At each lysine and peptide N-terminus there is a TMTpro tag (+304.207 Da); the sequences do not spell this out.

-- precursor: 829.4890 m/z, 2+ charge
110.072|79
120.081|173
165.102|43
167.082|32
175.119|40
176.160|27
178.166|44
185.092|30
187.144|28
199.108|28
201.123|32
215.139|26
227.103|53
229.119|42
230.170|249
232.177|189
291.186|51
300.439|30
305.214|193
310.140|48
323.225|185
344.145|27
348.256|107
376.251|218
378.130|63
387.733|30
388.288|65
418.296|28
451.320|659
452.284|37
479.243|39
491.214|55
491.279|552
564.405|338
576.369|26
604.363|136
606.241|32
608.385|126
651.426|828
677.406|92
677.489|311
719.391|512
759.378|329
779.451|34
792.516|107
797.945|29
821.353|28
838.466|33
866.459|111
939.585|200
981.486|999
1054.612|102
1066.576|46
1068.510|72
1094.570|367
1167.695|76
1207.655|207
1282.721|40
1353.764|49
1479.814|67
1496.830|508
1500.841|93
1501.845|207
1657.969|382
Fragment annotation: 451.320 y1+ +K; 564.405 y2+ +I; 677.489 y3+ +I; 792.516 y4+ +D; 939.585 y5+ +F; 1054.612 y6+ +D; 1167.695 y7+ +I; 1282.721 y8+ +D; 376.251 b1+ +A; 491.279 b2+ +D; 604.363 b3+ +I; 719.391 b4+ +D; 866.459 b5+ +F; 981.486 b6+ +D; 1094.570 b7+ +I; 1207.655 b8+ +I; 348.256 a1+; 576.369 a3+; 838.466 a5+; 1066.576 a7+; 1657.969 precursor+; 201.123 int(DI-CO); 229.119 int(DI); 344.145 int(DID); 378.130 int(DFD); 491.214 int(DIDF); 120.081 imm. F; 305.214 tag ion
First choice: ADIDFDIIK [almost certain, 99%]
Elemental formula: C64[13C]14H126N12[15N]4O22 | Calculated mass: 1656.9584 Da | Error: +3.1 ppm | Matched intensity: 61% | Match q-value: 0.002 | Specificity: one end was not made by the enzyme

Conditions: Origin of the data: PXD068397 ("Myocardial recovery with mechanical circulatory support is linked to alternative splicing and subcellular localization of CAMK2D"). Sample from Homo sapiens. Proteins were proteolysed with trypsin. Instrument used: Q Exactive HF-X. Note that fragments of known charge are reported as if singly charged.